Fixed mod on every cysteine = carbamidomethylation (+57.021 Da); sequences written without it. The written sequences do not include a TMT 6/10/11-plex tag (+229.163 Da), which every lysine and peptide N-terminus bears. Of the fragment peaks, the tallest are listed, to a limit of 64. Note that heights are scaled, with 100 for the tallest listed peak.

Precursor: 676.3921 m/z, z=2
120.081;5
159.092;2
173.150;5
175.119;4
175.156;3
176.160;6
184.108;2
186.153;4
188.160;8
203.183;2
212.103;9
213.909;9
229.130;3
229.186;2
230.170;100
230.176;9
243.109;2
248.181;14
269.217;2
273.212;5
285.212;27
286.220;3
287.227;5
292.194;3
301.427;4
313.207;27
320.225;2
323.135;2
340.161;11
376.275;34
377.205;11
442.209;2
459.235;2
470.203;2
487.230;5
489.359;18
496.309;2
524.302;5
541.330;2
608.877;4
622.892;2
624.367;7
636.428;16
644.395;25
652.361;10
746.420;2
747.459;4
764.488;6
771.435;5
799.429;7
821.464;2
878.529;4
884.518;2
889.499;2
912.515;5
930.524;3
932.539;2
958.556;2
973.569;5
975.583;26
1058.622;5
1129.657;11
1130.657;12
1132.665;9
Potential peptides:
- M(+15.99)PNQFLK: confident
Theoretical neutral mass: 1350.7735 Da
Error: -2.9 ppm
Matched intensity: 54%
Bond coverage: 6 of 6
Organism: Mus musculus
Measured neutral mass: 1350.770 Da
Residues whose order the peaks leave open: none
Peak assignments: 230.17: tag ion, 376.28: y1+, 975.58: y6+, 644.40: precursor-CH4SO++, 489.36: y2+, 636.43: y3+, 377.21: b1+, 340.16: internal-PNQ, 652.36: b4-CH4SO+, 799.43: b5-CH4SO+, 764.49: y4+, 120.08: F immonium, 912.52: b6-CH4SO+, 524.30: b3-CH4SO+, 487.23: internal-PNQF, 878.53: y5+, 747.46: y4-NH3+, 958.56: y6-NH3+

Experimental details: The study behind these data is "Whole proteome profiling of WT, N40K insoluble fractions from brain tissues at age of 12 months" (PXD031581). Derived from Mus musculus. Conditions of this sample: run type: fraction series; material: hippocampus; time: 12 months of age; extract: RIPA-insoluble fraction (8 M urea, 2% SDS); tmt mix: wild type and N40K transgenic; fraction: 30. Proteolysis: trypsin. Instrument: Q Exactive HF (fragmentation by HCD).